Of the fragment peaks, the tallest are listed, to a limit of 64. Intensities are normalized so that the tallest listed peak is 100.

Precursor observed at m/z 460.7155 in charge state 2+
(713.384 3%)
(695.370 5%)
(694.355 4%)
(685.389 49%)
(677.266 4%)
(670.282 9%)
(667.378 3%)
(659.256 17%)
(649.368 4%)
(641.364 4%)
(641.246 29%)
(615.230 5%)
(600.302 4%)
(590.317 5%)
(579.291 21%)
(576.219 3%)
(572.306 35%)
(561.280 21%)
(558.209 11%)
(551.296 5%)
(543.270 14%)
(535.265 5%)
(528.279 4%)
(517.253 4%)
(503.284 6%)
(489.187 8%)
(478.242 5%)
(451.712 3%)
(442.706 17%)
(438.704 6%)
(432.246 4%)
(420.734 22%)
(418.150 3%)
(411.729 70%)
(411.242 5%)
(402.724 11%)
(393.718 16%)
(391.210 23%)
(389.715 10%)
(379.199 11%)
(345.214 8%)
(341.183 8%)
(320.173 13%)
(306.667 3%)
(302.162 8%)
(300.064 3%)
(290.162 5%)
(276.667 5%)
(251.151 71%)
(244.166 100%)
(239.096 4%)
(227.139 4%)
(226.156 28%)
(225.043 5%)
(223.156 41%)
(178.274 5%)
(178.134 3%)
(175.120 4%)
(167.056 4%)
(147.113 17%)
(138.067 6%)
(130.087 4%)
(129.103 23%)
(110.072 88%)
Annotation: none
Ranking: no confident match

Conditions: The study covers Saccharomyces cerevisiae and Homo sapiens. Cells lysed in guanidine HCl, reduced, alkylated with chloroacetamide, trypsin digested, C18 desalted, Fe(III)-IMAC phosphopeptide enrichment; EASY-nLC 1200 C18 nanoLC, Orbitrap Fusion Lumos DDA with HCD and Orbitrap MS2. The sample: extract: phosphopeptides (Fe(III)-IMAC enrichment). Data acquired on Orbitrap Fusion Lumos.